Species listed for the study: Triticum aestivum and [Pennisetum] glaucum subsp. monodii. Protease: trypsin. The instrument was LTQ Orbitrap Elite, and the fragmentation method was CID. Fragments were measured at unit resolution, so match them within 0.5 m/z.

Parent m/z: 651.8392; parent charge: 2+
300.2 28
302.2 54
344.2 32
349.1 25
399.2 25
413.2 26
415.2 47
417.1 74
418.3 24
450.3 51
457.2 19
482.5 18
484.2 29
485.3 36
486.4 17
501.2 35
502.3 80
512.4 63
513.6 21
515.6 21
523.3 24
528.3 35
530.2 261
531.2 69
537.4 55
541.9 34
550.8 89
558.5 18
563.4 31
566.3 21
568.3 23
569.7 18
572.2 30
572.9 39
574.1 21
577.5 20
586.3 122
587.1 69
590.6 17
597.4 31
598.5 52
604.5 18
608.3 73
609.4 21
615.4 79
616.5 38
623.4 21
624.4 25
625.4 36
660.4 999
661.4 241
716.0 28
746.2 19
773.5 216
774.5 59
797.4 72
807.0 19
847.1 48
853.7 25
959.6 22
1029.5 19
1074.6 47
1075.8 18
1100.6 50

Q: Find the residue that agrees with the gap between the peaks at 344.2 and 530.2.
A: A gap of 186.0 fits tryptophan (W), residue mass 186.1.

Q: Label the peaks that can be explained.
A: 450.3 y4 | 563.4 y5 +I | 660.4 y6 +P | 773.5 y7 +L | 959.6 y8 +W | 1074.6 y9 +D | 344.2 b3 +IDD | 530.2 b4 +W | 586.3 y10-H2O²⁺ | 512.4 b4-H2O | 625.4 b5-H2O | 502.3 a4 | 1100.6 a10 | 531.2 b4 iso1 | 661.4 y6 iso1 | 774.5 y7 iso1

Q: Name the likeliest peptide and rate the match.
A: IDDWLPITSSR
Confidence in the match: fairly confident
Next best: LDDWLPITSSR (doubtful)
These differ only by I and L, which have the same mass.

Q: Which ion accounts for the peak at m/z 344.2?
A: That's b3 at m/z 344.2, in other words the first 3 residues (IDD), charge 1+.

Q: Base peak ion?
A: The m/z 660.4 peak is y6, meaning the last 6 residues (PITSSR), charge 1+.

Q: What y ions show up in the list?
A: y4, y5, y6, y7, y8 and y9.